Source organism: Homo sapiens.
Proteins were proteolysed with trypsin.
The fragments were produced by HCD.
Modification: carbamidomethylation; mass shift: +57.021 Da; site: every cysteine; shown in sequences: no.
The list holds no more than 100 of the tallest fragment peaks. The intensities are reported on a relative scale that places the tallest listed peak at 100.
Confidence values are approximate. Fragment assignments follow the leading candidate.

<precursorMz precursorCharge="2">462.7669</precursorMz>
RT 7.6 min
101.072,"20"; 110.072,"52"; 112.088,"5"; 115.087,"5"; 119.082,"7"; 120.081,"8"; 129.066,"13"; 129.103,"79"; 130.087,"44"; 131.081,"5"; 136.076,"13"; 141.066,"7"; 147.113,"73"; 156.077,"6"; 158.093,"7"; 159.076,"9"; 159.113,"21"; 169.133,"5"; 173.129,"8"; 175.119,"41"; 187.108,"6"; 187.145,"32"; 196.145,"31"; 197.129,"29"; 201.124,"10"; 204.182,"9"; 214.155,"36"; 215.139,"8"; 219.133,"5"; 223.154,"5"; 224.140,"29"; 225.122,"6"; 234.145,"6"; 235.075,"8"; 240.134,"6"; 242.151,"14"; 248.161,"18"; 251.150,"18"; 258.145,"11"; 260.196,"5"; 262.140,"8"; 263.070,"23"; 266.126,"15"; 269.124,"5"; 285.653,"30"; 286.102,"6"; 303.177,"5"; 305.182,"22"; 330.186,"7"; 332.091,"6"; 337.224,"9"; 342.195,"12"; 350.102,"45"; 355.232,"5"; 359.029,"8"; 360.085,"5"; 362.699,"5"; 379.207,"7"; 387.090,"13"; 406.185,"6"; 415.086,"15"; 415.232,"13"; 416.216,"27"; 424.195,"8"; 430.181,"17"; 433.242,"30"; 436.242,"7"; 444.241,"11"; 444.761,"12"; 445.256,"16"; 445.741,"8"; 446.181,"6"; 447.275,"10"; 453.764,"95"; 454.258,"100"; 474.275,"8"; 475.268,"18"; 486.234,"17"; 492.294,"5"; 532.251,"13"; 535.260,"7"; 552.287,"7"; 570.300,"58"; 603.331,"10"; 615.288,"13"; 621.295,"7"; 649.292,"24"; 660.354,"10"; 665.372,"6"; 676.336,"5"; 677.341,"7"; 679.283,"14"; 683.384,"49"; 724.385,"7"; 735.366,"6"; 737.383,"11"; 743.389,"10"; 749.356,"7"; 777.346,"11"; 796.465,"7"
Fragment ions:
147.113	y1
248.161	y2
305.182	y3
433.242	y4
570.300	y5
285.653	y5(2+)
683.384	y6
342.195	y6(2+)
796.465	y7
242.151	b2
355.232	b3
492.294	b4
129.103	y1-H2O
130.087	y1-NH3
415.232	y4-H2O
416.216	y4-NH3
552.287	y5-H2O
665.372	y6-H2O
224.140	b2-H2O
225.122	b2-NH3
337.224	b3-H2O
475.268	b4-NH3
603.331	b5-NH3
660.354	b6-NH3
330.186	b6-H2O(2+)
101.072	a1
214.155	a2
453.764	parent-H2O(2+)
454.258	parent-NH3(2+)
131.081	internal GT-CO
141.066	internal GT-H2O
159.076	internal GT
223.154	internal IH-CO
251.150	internal IH
266.126	internal HQ
379.207	internal IHQ
424.195	internal HQGT
110.072	immonium H
Proposed peptide: QLIHQGTK
Posterior probability: 99%
Other contenders: none
Mods: none
Precursor error: +0.4 ppm
Intensity explained: 58%
Protein's organism: Homo sapiens
Observed mass: 923.519 Da
Order not shown by the fragments: none